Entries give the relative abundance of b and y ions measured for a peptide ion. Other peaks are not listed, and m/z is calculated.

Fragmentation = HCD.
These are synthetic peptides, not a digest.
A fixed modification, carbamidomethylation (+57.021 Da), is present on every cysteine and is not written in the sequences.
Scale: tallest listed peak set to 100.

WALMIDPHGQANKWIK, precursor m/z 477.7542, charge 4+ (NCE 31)
589.825  100 (y10++)
393.552  58 (y10+++)
541.299  50 (y9++)
769.401  28 (y13++)
258.124  27 (b2)
147.113  22 (y1)
703.881  21 (y12++)
944.531  20 (y8)
260.197  18 (y2)
647.339  14 (y11++)
472.769  14 (y8++)
371.208  13 (b3)
361.202  11 (y9+++)
446.276  9 (y3)
759.451  7 (y6)
574.371  5 (y4)
1081.590  4 (y9)
688.414  2 (y5)
502.248  2 (b4)
730.359  2 (b6)

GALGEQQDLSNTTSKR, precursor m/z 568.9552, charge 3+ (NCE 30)
732.358  100 (y13++)
788.900  23 (y14++)
703.847  14 (y12++)
793.416  14 (y7)
575.297  13 (y10++)
639.326  13 (y11++)
242.150  8 (b3)
129.066  7 (b2)
511.267  7 (y9++)
706.384  5 (y6)
1021.527  5 (y9)
906.500  5 (y8)
397.212  5 (y7++)
175.119  5 (y1)
592.341  4 (y5)
299.171  4 (b4)
491.294  4 (y4)
1149.586  4 (y10)
390.246  3 (y3)
453.754  3 (y8++)
303.214  2 (y2)
428.214  2 (b5)

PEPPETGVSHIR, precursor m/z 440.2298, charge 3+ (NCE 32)
546.793  100 (y10++)
498.267  81 (y9++)
227.103  67 (b2)
512.294  57 (y4)
175.119  56 (y1)
769.432  54 (y7)
995.527  39 (y9)
668.384  37 (y6)
898.474  34 (y8)
324.155  26 (b3)
425.262  24 (y3)
385.219  18 (y7++)
708.320  17 (b7)
288.203  7 (y2)
256.651  6 (y4++)
611.362  6 (y5)
449.741  4 (y8++)

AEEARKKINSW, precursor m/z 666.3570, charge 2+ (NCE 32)
564.312  100 (b10++)
926.542  59 (b8)
520.796  57 (b9++)
813.458  55 (b7)
292.129  41 (y2)
501.796  34 (y8++)
566.317  31 (y9++)
201.087  29 (b2)
685.363  23 (b6)
205.097  23 (y1)
1131.627  18 (y9)
1040.585  18 (b9)
406.172  15 (y3)
463.775  13 (b8++)
647.351  13 (y5)
557.268  12 (b5)
630.838  12 (y10++)
407.233  11 (b7++)
1002.584  7 (y8)
775.446  6 (y6)
330.130  5 (b3)

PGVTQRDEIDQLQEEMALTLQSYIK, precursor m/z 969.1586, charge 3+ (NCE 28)
869.916  100 (b15++)
852.483  81 (y7)
1036.604  71 (y9)
620.302  71 (b11++)
740.873  62 (b13++)
1167.644  60 (y10)
965.567  54 (y8)
970.955  52 (b17++)
805.394  50 (b14++)
676.844  48 (b12++)
1296.687  43 (y11)
1425.729  43 (y12)
935.436  35 (b16++)
556.273  34 (b10++)
510.292  33 (y4)
751.435  31 (y6)
1352.680  30 (b12)
1111.538  28 (b10)
996.511  26 (b9)
638.351  21 (y5)
1239.596  20 (b11)
1027.497  19 (b18++)
147.113  18 (y1)
1553.788  17 (y13)
883.427  16 (b8)
260.197  12 (y2)
754.384  10 (b7)
639.357  10 (b6)
155.081  9 (b2)
254.150  7 (b3)
423.260  7 (y3)

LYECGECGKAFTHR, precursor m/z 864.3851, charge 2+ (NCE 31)
661.790  100 (y11++)
726.311  98 (y12++)
807.843  73 (y13++)
1162.542  68 (y10)
976.478  61 (y8)
631.331  60 (y5)
277.155  51 (b2)
1322.573  49 (y11)
816.448  46 (y7)
175.119  45 (y1)
1451.615  38 (y12)
413.226  37 (y3)
560.294  35 (y4)
312.178  27 (y2)
1105.521  20 (y9)
406.197  19 (b3)
581.775  17 (y10++)
759.426  12 (y6)
1168.476  11 (b10)
1553.651  9 (b13)
1097.439  8 (b9)
566.228  7 (b4)
488.743  7 (y8++)
1315.545  6 (b11)
708.800  5 (b12++)
752.292  5 (b6)
1416.592  3 (b12)
912.323  3 (b7)
553.264  3 (y9++)
623.249  2 (b5)

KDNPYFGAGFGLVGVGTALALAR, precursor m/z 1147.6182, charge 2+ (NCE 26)
928.557  100 (y10)
765.357  80 (b6)
969.036  77 (y20++)
772.468  72 (y8)
1197.731  50 (y13)
893.415  49 (b8)
1027.626  47 (y11)
1097.505  40 (b10)
1529.880  38 (y17)
1026.057  38 (y21++)
1401.821  37 (y15)
358.172  36 (b3)
618.288  32 (b5)
1366.679  32 (b13)
175.119  27 (y1)
1140.710  19 (y12)
246.156  19 (y2)
1344.800  18 (y14)
430.277  17 (y4)
950.437  15 (b9)
1267.611  15 (b12)
871.536  14 (y9)
715.446  13 (y7)
359.240  12 (y3)
822.378  12 (b7)
1676.948  12 (y18)
543.361  12 (y5)
614.398  10 (y6)

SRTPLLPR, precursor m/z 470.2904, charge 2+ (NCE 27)
668.409  100 (b6)
595.393  84 (y5)
696.440  73 (y6)
272.172  39 (y2)
244.140  36 (b2)
175.119  31 (y1)
555.325  21 (b5)
765.462  20 (b7)
345.188  15 (b3)
298.200  14 (y5++)
385.256  10 (y3)
348.724  9 (y6++)
498.340  4 (y4)

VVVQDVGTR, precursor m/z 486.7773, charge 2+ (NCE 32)
774.410  100 (y7)
199.144  57 (b2)
675.342  46 (y6)
547.283  46 (y5)
432.257  31 (y4)
333.188  12 (y3)
873.479  9 (y8)
175.119  8 (y1)
387.709  6 (y7++)
338.175  4 (y6++)
298.213  4 (b3)
276.167  1 (y2)
541.298  1 (b5)
437.243  1 (y8++)
216.632  1 (y4++)